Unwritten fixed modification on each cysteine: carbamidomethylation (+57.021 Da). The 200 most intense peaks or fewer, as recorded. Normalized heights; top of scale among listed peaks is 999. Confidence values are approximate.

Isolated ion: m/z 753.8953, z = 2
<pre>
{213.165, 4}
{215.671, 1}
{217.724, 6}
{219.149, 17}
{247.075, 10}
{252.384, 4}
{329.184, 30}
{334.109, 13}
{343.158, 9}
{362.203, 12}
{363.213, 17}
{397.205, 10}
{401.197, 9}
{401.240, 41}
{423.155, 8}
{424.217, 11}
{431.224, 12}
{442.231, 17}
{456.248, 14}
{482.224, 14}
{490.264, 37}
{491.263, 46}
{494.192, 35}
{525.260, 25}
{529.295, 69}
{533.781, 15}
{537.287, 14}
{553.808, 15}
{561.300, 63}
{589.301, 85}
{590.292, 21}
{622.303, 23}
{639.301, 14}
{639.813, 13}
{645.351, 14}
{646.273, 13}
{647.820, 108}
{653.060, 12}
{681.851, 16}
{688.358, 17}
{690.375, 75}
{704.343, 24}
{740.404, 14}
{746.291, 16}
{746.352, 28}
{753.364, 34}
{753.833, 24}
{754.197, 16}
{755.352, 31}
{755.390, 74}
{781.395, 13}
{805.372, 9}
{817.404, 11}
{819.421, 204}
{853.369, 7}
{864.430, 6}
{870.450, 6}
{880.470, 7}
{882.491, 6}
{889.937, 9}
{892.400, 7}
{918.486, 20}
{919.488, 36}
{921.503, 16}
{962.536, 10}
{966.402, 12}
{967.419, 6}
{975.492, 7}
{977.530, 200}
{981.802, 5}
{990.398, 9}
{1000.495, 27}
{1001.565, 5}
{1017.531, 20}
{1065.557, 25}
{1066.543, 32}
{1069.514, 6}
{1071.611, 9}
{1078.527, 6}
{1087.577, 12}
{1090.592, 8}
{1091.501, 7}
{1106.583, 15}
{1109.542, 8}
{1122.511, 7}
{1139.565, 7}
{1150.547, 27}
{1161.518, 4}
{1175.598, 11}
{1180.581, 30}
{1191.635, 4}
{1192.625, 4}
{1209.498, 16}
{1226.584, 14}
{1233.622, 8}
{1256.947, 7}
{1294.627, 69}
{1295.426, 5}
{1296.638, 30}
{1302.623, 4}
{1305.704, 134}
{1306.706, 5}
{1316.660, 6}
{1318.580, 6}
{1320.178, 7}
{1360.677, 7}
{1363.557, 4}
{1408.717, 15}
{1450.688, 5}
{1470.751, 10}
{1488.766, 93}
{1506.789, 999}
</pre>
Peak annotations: b4-H2O+ (424.217), b4+ (442.231), y5+ (490.264), a5+ (561.300), b5+ (589.301), y11-NH3++ (639.301), y11++ (647.820), b6+ (688.358), y6+ (690.375), b7+ (817.404), y7+ (819.421), y8+ (918.486), b8-NH3+ (1000.495), b8+ (1017.531), y9+ (1065.557), b10+ (1175.598), y10+ (1180.581), y11+ (1294.627), b12+ (1360.677), precursor+ (1506.789)
Candidate peptides:
1) VINDFVEK[Lactyl]GTQGK [0.90]
Mass error: +2.3 ppm; Intensity explained: 52%; Bond coverage: 9 of 12; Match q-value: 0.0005

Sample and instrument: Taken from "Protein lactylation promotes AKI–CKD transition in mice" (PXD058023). The origin of the sample is Mus musculus. Protein digestion was performed with trypsin. Recorded on timsTOF Pro. Fragments with a clear isotope pattern were recalculated as singly charged ions.